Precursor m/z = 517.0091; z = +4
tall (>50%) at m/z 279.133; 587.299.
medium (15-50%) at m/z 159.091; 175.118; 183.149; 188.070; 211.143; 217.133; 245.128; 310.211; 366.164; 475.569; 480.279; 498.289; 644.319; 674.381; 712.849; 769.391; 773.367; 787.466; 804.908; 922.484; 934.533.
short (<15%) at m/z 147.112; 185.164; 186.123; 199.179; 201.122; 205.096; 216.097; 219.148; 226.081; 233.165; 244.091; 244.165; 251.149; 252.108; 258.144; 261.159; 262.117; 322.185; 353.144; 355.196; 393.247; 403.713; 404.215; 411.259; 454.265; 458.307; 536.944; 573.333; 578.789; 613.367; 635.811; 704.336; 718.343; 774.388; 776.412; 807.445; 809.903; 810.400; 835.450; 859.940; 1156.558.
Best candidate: NENVAIHNPFRPWWER
Confidence: almost certain
Other contenders: -
Modified residues: none
Molecular formula: C95H133N29O24
Cleavages seen: 8 of 15
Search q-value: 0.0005
Observed mass: 2064.007 Da
Cleavage: one end was not made by the enzyme
Residues whose order the peaks leave open: N1-E2, N3-V4, P9-R11, P12-E15
Assignments:
| m/z | ion |
|---|---|
| 175.118 | y1+ |
| 773.367 | y5+ |
| 587.299 | y8++ |
| 644.319 | y9++ |
| 712.849 | y10++ |
| 475.569 | y10+++ |
| 769.391 | y11++ |
| 804.908 | y12++ |
| 536.944 | y12+++ |
| 244.091 | b2+ |
| 1156.558 | y8-NH3+ |
| 578.789 | y8-NH3++ |
| 635.811 | y9-NH3++ |
| 704.336 | y10-NH3++ |
| 226.081 | b2-H2O+ |
| 216.097 | a2+ |
| 322.185 | AIH internal |
| 159.091 | imm W |

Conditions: This sample is of Homo sapiens origin. Recorded for this sample: material: saliva. Cleavage enzyme: trypsin. The fragmentation method was HCD, and the measurements were made on Q Exactive.